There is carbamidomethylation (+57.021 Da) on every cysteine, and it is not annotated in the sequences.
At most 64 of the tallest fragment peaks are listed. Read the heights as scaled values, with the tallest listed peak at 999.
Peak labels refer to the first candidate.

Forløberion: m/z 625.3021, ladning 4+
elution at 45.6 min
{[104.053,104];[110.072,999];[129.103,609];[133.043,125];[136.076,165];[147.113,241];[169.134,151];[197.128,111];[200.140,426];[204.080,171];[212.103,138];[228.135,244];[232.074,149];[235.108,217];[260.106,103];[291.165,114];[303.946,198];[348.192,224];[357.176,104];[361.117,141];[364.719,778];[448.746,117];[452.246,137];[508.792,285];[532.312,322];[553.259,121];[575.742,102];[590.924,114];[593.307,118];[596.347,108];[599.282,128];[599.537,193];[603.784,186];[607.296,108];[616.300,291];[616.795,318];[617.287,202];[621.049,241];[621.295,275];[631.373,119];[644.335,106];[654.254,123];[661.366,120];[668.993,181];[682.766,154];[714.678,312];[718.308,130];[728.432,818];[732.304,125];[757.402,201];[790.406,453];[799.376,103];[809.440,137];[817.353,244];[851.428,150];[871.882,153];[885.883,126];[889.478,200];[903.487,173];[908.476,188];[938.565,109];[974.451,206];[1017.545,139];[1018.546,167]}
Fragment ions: 110.072 imm(H), 129.103 y1-H2O, 133.043 imm(C(cam)), 147.113 y1, 169.134 internal PV-CO, 197.128 internal PV, 200.140 a2, 228.135 b2, 291.165 y3, 357.176 b3, 364.719 y7^2+, 532.312 y5, 590.924 b16^3+, 596.347 y12^2+, 621.049 precursor-NH3^4+, 621.295 precursor-NH3^4+ 13C, 631.373 y6, 654.254 b11^2+, 668.993 y19^3+, 682.766 b12^2+, 714.678 y20^3+, 728.432 y7, 732.304 b13^2+, 817.353 b15^2+, 885.883 b16^2+
Suggested sequence: NLEHGCENSHEGVLGHPVIQSGK
Confidence: 99%
Monoisotopic mass: 2497.1768 Da | Intensity explained: 52% | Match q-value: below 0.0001 | Protein match: Tripartite motif-containing 12C (Trim12c, D3Z3L3) | Position in protein: 329-351 | Taxon: Mus musculus

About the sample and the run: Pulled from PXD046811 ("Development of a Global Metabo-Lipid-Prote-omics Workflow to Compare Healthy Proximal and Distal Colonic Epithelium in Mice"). Species of origin: Mus musculus. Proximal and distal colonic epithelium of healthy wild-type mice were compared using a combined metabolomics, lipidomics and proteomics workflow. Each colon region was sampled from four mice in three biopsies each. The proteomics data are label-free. Sample conditions: genotype: wild type; health: healthy. enzyme=trypsin. Tandem mass spectra were obtained on Q Exactive HF-X by means of HCD fragmentation.